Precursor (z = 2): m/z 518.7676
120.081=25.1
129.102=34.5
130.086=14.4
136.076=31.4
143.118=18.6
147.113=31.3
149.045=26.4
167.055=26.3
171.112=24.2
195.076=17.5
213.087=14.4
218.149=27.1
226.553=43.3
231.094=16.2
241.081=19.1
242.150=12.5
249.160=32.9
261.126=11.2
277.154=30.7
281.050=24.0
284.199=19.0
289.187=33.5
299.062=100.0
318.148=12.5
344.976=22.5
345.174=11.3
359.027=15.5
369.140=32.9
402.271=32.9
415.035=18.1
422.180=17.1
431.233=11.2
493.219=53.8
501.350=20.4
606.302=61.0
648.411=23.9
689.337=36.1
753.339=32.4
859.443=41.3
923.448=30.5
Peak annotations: 143.118 a2 | 171.112 b2 | 284.199 b3 | 318.148 internal-GLM[+15.9949] | 422.180 y3 | 431.233 b4 | 493.219 y4 | 606.302 y5 | 689.337 y6-CH4SO | 753.339 y6 | 859.443 y8-CH4SO | 923.448 y8
Candidate sequences:
1. IGLM[+15.9949]IAC[+57.0215]SR: firm, 99%
Calculated monoisotopic mass: 1035.5205 Da
Backbone bonds with an ion: 6 of 8
Protein: 3-phosphoglycerate dehydrogenase (CBS1_01055, A0ABX5QQ32)
Observed mass: 1035.521 Da
Cleavage: one end was not made by the enzyme
Residues the ladder does not order: C7-R9

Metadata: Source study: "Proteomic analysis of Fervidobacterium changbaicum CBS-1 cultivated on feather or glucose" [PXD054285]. The sample was obtained from Fervidobacterium changbaicum. Sample conditions: strain: CBS-1; genome: CP026721. The peptides result from digestion with trypsin. Spectra were acquired on Orbitrap Exploris 480.